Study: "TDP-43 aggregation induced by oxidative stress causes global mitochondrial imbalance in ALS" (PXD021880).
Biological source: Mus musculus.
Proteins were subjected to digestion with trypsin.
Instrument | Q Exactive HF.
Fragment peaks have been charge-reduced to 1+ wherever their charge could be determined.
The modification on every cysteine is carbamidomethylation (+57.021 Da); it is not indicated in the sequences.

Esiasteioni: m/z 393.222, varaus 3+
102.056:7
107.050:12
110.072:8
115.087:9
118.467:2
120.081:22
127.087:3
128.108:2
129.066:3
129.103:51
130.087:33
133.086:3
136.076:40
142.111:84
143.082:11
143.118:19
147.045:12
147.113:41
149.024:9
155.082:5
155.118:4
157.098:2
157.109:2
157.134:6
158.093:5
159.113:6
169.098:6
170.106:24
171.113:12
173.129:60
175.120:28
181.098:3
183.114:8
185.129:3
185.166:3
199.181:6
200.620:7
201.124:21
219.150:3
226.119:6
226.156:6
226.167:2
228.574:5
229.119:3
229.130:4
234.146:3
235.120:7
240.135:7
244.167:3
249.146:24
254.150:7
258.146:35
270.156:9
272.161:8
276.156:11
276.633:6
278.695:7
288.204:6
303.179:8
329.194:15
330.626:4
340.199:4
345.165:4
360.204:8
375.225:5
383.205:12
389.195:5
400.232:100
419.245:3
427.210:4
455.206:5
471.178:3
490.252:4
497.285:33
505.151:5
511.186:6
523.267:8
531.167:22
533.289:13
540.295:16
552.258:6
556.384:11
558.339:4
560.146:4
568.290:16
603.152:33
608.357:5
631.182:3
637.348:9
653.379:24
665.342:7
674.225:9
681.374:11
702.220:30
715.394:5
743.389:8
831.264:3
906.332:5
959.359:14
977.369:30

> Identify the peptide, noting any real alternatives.
1. GPHYLLPPGAR, 99%

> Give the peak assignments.
400.23 is y4, 136.08 is imm Y, 497.29 is y5, 175.12 is y1, 653.38 is a6, 249.15 is y5++, 540.30 is a5, 568.29 is b5, 383.21 is y4-NH3, 681.37 is b6, 110.07 is imm H, 303.18 is y3, 200.62 is y4++, 226.12 is internal PGA, 155.08 is b2, 158.09 is y1-NH3, 455.21 is b4, 427.21 is a4, 229.13 is y2-NH3, 127.09 is a2, 157.11 is y1-H2O

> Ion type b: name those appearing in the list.
b2, b4, b5 and b6.